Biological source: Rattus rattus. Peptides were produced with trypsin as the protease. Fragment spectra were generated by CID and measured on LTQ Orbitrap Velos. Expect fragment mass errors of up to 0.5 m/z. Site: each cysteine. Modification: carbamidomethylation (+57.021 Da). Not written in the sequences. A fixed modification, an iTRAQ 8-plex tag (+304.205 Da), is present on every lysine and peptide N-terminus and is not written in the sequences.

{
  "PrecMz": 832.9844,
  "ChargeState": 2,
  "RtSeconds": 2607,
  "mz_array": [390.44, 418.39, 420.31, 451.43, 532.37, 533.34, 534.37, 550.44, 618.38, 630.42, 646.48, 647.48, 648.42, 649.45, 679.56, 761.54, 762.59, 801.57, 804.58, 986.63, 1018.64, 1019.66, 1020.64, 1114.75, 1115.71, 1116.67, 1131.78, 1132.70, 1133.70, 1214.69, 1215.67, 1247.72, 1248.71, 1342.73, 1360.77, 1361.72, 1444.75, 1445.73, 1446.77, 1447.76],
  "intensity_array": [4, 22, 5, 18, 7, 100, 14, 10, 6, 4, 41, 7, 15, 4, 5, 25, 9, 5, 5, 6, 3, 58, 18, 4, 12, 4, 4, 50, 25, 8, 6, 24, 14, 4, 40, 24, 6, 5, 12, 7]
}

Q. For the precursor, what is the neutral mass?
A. 1663.954 Da, calculated as (m/z − 1.00728) × 2.

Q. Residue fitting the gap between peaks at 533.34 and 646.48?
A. A difference of 113.14 is observed; it matches leucine or isoleucine (L/I), residue mass 113.08.

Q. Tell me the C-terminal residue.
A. K = lysine.

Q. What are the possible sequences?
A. IDLPNEEVK (99%)

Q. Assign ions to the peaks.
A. a1+ (390.44), b1+ (418.39), y1+ (451.43), y2-H2O+ (532.37), b2+ (533.34), b2+ isotope (534.37), y2+ (550.44), a3+ (618.38), b3+ (646.48), b3+ isotope (647.48), y3+ (679.56), b6+ (986.63), y6+ (1019.66), y6+ isotope (1020.64), y7-H2O+ (1114.75), b7+ or y7-NH3+ (1115.71), y7+ (1132.70), y7+ isotope (1133.70), b8+ (1214.69), b8+ isotope (1215.67), y8+ (1247.72), y8+ isotope (1248.71)

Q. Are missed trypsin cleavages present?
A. Count: 0.